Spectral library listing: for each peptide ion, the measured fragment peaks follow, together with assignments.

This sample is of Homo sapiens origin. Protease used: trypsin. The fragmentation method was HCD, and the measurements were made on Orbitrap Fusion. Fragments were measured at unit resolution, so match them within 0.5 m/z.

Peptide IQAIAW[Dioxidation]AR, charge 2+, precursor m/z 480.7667
129.07(6);131.13(26);157.16(5) <y1-H2O>;175.14(13) <y1>;183.11(6);198.06(4);200.06(5);225.13(12) <b2-NH3>;242.13(35) <b2>;246.19(12) <y2>;
272.10(9);296.22(6) <b3-NH3>;300.17(6);301.13(6);313.16(26) <b3>;314.15(4);367.20(2);384.16(3);415.38(22);419.23(6);
428.20(6);446.22(14) <y3-H2O>;447.22(18) <y3-NH3>;464.26(7) <y3>;508.74(6);517.28(4) <y4-H2O>;518.22(5) <y4-NH3>;535.30(29) <y4>;536.21(8) <y4 iso1>;570.47(3);
604.96(3);630.43(3);631.41(2);648.35(28) <y5>;649.38(9) <y5 iso1>;691.51(3);701.36(6) <y6-H2O>;702.39(5);718.56(8);719.42(100) <y6>;
720.37(34) <y6 iso1>;721.29(5);806.42(6);829.43(2) <y7-H2O>;830.44(15) <y7-NH3>;831.42(7) <y7-NH3 iso1>;847.42(14) <y7>;848.45(5) <y7 iso1>;919.54(2)
ID confidence: 0.90

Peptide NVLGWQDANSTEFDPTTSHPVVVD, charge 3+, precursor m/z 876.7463
120.21(13) <imm(F)>;159.12(14) <imm(W)>;171.12(21);186.18(91) <a2>;187.16(14);199.12(19);214.15(74) <b2>;215.13(12);231.08(16);233.13(46) <y2>;
244.11(14);296.24(14);316.20(13);327.20(38) <b3>;346.94(13);360.82(23);374.19(12);384.28(20) <b4>;410.40(49);429.20(12);
459.96(15);496.28(16);524.27(46);525.30(24);526.50(30) <y10++>;528.32(25) <y5>;542.31(24) <a5>;570.36(22) <b5>;600.32(17);621.42(16);
639.18(13);665.42(12) <y6>;672.41(13);698.47(18) <b6>;720.42(26);721.40(13);752.49(13) <y7>;768.40(15);785.55(15);796.50(18);
819.47(44);820.49(28);853.59(20) <y8>;854.41(16);868.59(16);918.56(34);919.53(20);934.49(18);937.52(16);954.44(19) <y9>;
998.57(13) <b9>;1033.60(26) <y10-H2O>;1034.61(20) <y10-H2O iso1>;1051.59(100) <y10>;1052.55(72) <y10 iso1>;1053.58(28);1058.59(16);1166.63(30) <y11>;1167.62(29);1168.56(16);
1180.67(11);1313.68(27) <y12>;1314.66(19) <y12 iso1>;1315.62(14)
ID confidence: 0.99